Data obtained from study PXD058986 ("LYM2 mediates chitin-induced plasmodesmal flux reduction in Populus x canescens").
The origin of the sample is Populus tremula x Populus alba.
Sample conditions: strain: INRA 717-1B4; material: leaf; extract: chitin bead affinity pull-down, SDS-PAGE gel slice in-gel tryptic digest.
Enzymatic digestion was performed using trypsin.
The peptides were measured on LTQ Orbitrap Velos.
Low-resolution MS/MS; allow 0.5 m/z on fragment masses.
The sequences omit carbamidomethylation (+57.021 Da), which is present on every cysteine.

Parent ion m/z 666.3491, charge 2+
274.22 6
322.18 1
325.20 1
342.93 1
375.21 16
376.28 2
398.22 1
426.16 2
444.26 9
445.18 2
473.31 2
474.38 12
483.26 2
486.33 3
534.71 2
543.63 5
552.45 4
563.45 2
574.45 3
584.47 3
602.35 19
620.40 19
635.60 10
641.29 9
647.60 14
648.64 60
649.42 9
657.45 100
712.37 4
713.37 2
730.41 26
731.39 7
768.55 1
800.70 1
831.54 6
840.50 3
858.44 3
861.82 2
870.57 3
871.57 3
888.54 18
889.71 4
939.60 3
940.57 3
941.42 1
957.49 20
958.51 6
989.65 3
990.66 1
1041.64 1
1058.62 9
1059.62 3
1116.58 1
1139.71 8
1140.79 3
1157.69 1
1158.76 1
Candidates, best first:
1. (+27.99)-VTNTGTGAQVTVR, 0.80
2. VT(+27.99)NTGTGAQVTVR, 0.10
Protein: Chitinase (POPTR_013G041700, A9PHF7)
Location: 141-153
Precursor neutral mass: 1330.684 Da
Fragment ions (first sequence):
ion	m/z
y2+	274.22
y3+	375.21
y4+	474.38
y8+	831.54
y9+	888.54
y10+	989.65
y11++	552.45
b4+	444.26
b9+	858.44
b10+	957.49
b11+	1058.62
y9-H2O+	870.57
y10-H2O++	486.33
b3-H2O+	325.20
b5-H2O+	483.26
b7-H2O+	641.29
b9-H2O+	840.50
b10-H2O+	939.60
b10-NH3+	940.57
b12-H2O+	1139.71
a5+	473.31
b6+ or y5+	602.35
b8+ or y7+	730.41
parent-H2O++	657.45
y3+ 13C	376.28
b4+ 13C	445.18
y9+ 13C	889.71
b10-NH3+ 13C	941.42
b10+ 13C	958.51
y10+ 13C	990.66
b11+ 13C	1059.62
b12-H2O+ 13C	1140.79